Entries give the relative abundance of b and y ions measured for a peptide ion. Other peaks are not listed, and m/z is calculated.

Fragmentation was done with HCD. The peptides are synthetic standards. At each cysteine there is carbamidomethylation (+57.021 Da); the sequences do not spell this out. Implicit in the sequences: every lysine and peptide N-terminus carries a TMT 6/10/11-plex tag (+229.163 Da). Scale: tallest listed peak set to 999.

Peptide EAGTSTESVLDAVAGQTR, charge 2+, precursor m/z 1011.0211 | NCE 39
175.119 176 y1
276.167 55 y2
359.213 483 b1
430.250 198 b2
461.247 77 y4
487.271 165 b3
532.284 110 y5
588.319 132 b4
631.352 66 y6
675.351 132 b5
702.389 999 y7
776.399 88 b6
817.416 121 y8
905.441 143 b7
930.500 77 y9
992.473 143 b8
1029.569 33 y10
1091.542 132 b9
1116.601 121 y11
1204.626 55 b10
1245.643 66 y12
1319.653 230 b11
1346.691 44 y13
1390.690 77 b12
1433.723 99 y14
1489.758 33 b13
1534.771 22 y15
1560.795 22 b14
1591.792 88 y16
1617.817 22 b15
1662.829 77 y17

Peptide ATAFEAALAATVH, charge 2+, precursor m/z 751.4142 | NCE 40
156.077 999 y1
255.145 140 y2
301.207 80 b1
356.193 30 y3
402.255 80 b2
427.230 20 y4
473.292 160 b3
620.361 120 b4
749.403 280 b5
820.440 260 b6
891.477 390 b7
1004.561 90 b8
1075.599 50 b9
1146.636 20 b10

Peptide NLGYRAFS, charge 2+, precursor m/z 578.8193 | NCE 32
253.118 300 y2
344.213 460 b1
417.245 979 b5²⁺
452.764 380 b6²⁺
457.297 300 b2
514.319 589 b3
526.298 999 b7²⁺
677.382 290 b4
700.341 330 y6
813.425 320 y7

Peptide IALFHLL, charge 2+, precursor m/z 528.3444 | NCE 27
245.186 60 y2
382.245 40 y3
406.255 999 b5²⁺
462.797 440 b6²⁺
527.375 50 b3
674.444 310 b4
811.503 90 b5

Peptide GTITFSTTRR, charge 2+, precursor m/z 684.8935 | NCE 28
175.119 999 y1
287.192 60 b1
331.220 30 y2
388.239 110 b2
501.323 100 b3
541.801 10 y9²⁺
597.838 190 b9²⁺
602.371 140 b4
620.347 40 y5
749.440 90 b5
836.472 90 b6
868.464 30 y7
937.519 60 b7
981.548 10 y8
1038.567 70 b8
1194.668 300 b9

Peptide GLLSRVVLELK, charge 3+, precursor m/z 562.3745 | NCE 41
287.192 180 b1
366.247 10 y4²⁺
376.276 899 y1
378.750 719 b5²⁺
400.276 420 b2
428.284 110 b6²⁺
477.819 150 b7²⁺
489.360 999 y2
513.360 669 b3
534.361 150 b8²⁺
543.366 70 y7²⁺
586.882 70 y8²⁺
598.882 649 b9²⁺
600.392 400 b4
618.402 919 y3
643.424 120 y9²⁺
655.424 170 b10²⁺
699.966 90 y10²⁺
731.486 819 y4
756.493 300 b5
830.555 400 y5
855.561 20 b6
929.623 260 y6
954.630 60 b7
1067.714 50 b8
1172.756 50 y8
1196.756 170 b9
1309.840 50 b10

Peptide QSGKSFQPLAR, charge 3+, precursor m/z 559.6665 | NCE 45
120.081 559 immonium F
175.119 999 y1
246.156 70 y2
358.229 220 b1
359.240 30 y3
430.274 180 b4²⁺
445.261 60 b2
456.293 220 y4
473.790 350 b5²⁺
547.324 250 b6²⁺
584.352 40 y5
588.359 30 y8²⁺
611.353 320 b7²⁺
616.869 30 y9²⁺
660.385 80 y10²⁺
731.420 70 y6
751.940 40 b10²⁺
818.452 80 y7
946.572 20 b5
1319.763 20 y10

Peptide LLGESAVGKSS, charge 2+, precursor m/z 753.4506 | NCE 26
343.254 999 b1
456.338 779 b2
513.360 180 b3
550.340 110 y3
582.327 30 y10²⁺
607.361 669 y4
642.402 599 b4
657.413 839 b9²⁺
700.929 699 b10²⁺
706.430 340 y5
729.434 300 b5
777.467 260 y6
800.472 340 b6
864.499 500 y7
899.540 420 b7
956.561 40 b8
993.541 120 y8
1050.563 609 y9
1163.647 559 y10

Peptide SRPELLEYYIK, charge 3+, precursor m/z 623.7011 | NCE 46
237.155 70 b2²⁺
285.682 30 b3²⁺
317.202 90 b1
350.203 559 b4²⁺
376.276 999 y1
406.745 150 b5²⁺
463.287 190 b6²⁺
473.303 120 b2
489.360 509 y2
527.808 490 b7²⁺
570.356 30 b3
609.340 130 b8²⁺
652.423 270 y3
699.399 200 b4
812.483 80 b5
815.486 120 y4
925.567 70 b6
944.529 80 y5
1054.609 280 b7
1217.673 70 b8

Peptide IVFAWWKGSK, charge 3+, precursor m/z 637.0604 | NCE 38
343.254 999 b1
376.276 250 y1
439.297 230 y4²⁺
442.323 619 b2
463.308 120 y2
520.329 689 y3
532.337 430 y5²⁺
589.391 360 b3
625.377 480 y6²⁺
660.428 500 b4
660.895 370 y7²⁺
695.426 260 b7²⁺
723.937 60 b8²⁺
734.429 539 y8²⁺
767.453 60 b9²⁺
783.964 759 y9²⁺
846.508 220 b5
1032.587 50 b6
1063.666 100 y5
1249.746 40 y6
1320.783 40 y7

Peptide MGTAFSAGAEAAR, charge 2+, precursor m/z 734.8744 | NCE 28
175.119 679 y1
246.156 60 y2
317.193 829 y3
361.211 769 b1
418.232 280 b2
519.280 380 b3
574.294 140 y6
590.317 420 b4
645.331 170 y7
732.363 300 y8
737.385 330 b5
824.417 270 b6
879.432 350 y9
895.455 240 b7
950.469 320 y10
952.476 120 b8
1023.513 270 b9
1051.517 240 y11
1108.538 999 y12
1152.556 579 b10
1223.593 190 b11
1294.630 340 b12

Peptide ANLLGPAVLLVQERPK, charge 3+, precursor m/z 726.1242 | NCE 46
237.168 20 y2²⁺
301.207 370 b1
315.218 40 y3²⁺
376.276 160 y1
379.740 10 y4²⁺
415.250 999 b2
443.769 10 y5²⁺
473.328 909 y2
493.303 20 y6²⁺
528.334 849 b3
549.845 20 y7²⁺
606.387 50 y8²⁺
629.430 140 y3
641.418 539 b4
655.922 30 y9²⁺
691.440 10 y10²⁺
698.440 959 b5
739.966 50 y11²⁺
758.472 50 y4
768.477 50 y12²⁺
795.493 40 b6
825.019 10 y13²⁺
866.530 420 b7
886.531 120 y5
938.583 20 y15²⁺
965.598 190 b8
985.599 170 y6
1078.682 60 b9
1098.683 210 y7
1191.766 20 b10
1211.767 200 y8
1310.836 90 y9
1381.873 100 y10
1478.926 110 y11
1535.947 210 y12
1649.031 70 y13

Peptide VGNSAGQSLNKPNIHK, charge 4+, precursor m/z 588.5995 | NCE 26
376.276 333 y1
419.261 333 y5²⁺
654.911 999 y7²⁺
658.372 333 b5
711.453 333 y8²⁺
754.969 666 y9²⁺
757.938 666 b11²⁺
837.514 333 y5

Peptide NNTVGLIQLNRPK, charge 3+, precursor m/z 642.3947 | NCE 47
237.168 20 y2²⁺
344.213 300 b1
372.240 20 y4²⁺
376.276 310 y1
428.782 20 y5²⁺
458.256 330 b2
473.328 969 y2
492.811 10 y6²⁺
549.353 20 y7²⁺
559.304 559 b3
629.430 40 y3
634.406 40 y9²⁺
658.372 260 b4
683.940 20 y10²⁺
715.394 999 b5
743.473 70 y4
828.478 440 b6
856.557 50 y5
941.562 110 b7
984.615 120 y6
1069.620 30 b8
1097.699 100 y7
1210.783 70 y8
1267.805 190 y9
1366.873 70 y10
1467.921 20 y11